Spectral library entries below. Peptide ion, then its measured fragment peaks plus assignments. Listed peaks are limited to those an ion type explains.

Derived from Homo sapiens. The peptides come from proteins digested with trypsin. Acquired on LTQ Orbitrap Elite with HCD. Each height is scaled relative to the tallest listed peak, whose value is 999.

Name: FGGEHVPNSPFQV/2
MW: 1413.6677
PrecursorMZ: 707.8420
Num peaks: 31
120.081 257 Imm-F
185.092 48 int(SP)
217.133 189 int(PF-CO)
228.134 376 y2-H2O+
229.117 295 y2-NH3+
237.134 40 int(HV)
245.128 162 int(PF)
246.145 191 y2+
276.133 61 int(FQ)
299.134 83 int(PNS)
373.186 240 int(PFQ)
454.204 112 b9-H2O++
463.212 79 b9++
473.237 82 y4-NH3+
490.266 103 y4+
500.225 107 a5+
502.734 54 b10-H2O++
503.228 87 b10-NH3++
511.739 90 b10++
528.219 358 b5+
560.275 44 y5-NH3+
577.291 39 y5+
599.293 384 a6+
609.280 61 b6-H2O+
627.287 999 b6+
788.399 59 y7+
838.380 110 b8+
907.404 239 b9-H2O+
925.413 410 b9+
1141.538 50 a11+
1169.536 137 b11+
Match probability: 99%

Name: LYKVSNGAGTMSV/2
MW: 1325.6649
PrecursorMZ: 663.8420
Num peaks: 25
136.076 560 Imm-Y
187.108 113 y2-H2O+
191.085 94 int(MS-CO)
205.119 999 y2+
219.080 229 int(MS)
249.160 420 a2+
277.154 132 b2+
292.165 97 int(YK)
318.148 73 y3-H2O+
336.159 101 y3+
405.252 89 b3+
487.262 96 b10-H2O++
487.752 73 b10-NH3++
504.319 239 b4+
591.348 81 b5+
705.392 58 b6+
833.447 73 b8+
890.480 125 b9+
973.510 256 b10-H2O+
974.500 167 b10-NH3+
991.522 246 b10+
1032.511 57 y11-H2O+
1050.526 148 y11+
1104.558 62 b11-H2O+
1122.555 64 b11+
Match probability: 99%